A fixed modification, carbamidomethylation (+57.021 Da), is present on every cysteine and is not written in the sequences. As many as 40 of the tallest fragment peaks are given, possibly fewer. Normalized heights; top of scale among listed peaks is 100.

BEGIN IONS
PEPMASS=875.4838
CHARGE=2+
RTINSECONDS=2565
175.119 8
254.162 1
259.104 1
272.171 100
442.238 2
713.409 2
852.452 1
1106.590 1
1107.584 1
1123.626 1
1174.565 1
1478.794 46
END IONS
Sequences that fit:
1. GSNLALAPVVDVARDPR, 0.90
Modifications: none | Molecular formula: C75H128N24O24 | Monoisotopic mass: 1748.9533 Da | Explained intensity: 99% | Cleavages seen: 5 of 16 | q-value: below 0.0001 | Protein's organism: Caulobacter vibrioides | Precursor neutral mass: 1748.953 Da | Order taken from the database: G1-N3, L4-A7, P8-D11, V12-D15
Explained peaks: y1 at 175.119; y2 at 272.171; y6 at 713.409; y10 at 1123.626; b3 at 259.104; b15 at 1478.794; y2-H2O at 254.162; y10-NH3 at 1106.590; internal-DVAR at 442.238; y10-NH3 13C at 1107.584

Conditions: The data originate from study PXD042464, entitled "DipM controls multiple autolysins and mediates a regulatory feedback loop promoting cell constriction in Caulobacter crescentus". The biological material was derived from Caulobacter vibrioides. Protease: trypsin. Fragment spectra were generated by HCD and measured on Q Exactive Plus.